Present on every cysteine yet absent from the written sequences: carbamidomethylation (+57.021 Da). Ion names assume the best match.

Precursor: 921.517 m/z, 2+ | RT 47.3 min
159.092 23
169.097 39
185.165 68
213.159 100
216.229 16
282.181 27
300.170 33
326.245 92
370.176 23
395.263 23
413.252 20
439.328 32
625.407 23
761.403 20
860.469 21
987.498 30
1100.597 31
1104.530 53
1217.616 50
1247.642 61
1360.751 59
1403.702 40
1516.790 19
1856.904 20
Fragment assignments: 213.16 is b2 | 326.25 is b3 | 185.17 is a2 | 1104.53 is y9 | 1217.62 is y10 | 1403.70 is y11 | 300.17 is internal LW | 439.33 is b4 | 159.09 is immonium W | 625.41 is b5 | 860.47 is y7 | 761.40 is y6 | 1516.79 is y12
Possible peptides:
1. IVILWIEDVTNNVWK (prob. 0.99)
Modified residues: none
Elemental formula: C88H136N20O23
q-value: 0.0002
Precursor neutral mass: 1841.019 Da

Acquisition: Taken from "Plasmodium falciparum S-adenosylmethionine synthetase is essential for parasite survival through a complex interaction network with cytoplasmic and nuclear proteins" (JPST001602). Experimental condition: organism: Plasmodium falciparum; strain: NF54; extract: streptavidin pull-down of biotinylated proteins; method: nanoLC-MS/MS Orbitrap Exploris 480 DDA positive mode. The digesting enzyme was trypsin. Method used for fragmentation: HCD.